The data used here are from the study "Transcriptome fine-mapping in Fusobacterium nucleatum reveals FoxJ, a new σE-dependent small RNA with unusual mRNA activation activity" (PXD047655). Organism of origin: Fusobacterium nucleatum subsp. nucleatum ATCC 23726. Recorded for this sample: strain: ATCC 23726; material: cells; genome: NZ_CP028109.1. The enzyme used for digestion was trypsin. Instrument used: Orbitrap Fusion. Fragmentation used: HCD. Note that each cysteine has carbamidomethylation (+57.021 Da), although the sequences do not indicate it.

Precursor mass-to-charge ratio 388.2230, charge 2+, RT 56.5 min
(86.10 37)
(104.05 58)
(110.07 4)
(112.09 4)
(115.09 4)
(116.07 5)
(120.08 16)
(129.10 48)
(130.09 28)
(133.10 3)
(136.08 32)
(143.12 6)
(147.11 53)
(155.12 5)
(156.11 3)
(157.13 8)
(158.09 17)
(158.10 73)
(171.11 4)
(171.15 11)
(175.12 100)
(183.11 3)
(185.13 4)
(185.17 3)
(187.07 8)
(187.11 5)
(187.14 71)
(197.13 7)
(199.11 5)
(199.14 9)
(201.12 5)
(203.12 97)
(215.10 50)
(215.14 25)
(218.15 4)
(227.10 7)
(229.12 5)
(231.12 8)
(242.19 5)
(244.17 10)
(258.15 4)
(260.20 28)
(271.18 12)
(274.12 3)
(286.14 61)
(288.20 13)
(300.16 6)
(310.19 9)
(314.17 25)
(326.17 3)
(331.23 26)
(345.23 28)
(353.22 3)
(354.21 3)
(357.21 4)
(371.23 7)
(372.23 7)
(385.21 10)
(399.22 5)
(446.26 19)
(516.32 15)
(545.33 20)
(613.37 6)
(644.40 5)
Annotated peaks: y1 +K (147.11) | y2 +L (260.20) | y3 +A (331.23) | y4 +D (446.26) | y5 +V (545.33) | y6 +V (644.40) | b2 +MV (231.12) | y1-H2O (129.10) | y1-NH3 (130.09) | y2-H2O (242.19) | a2 (203.12) | internal VDA (286.14) | internal DAL (300.16) | internal VVD (314.17) | internal VVDA (385.21) | internal VDAL (399.22) | immonium L/I (86.10) | immonium M (104.05)
Sequence: MVVDALK, very strong
Modified residues: none
Theoretical neutral mass: 774.4310 Da
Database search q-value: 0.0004
Measured neutral mass: 774.431 Da
Residues the ladder does not order: none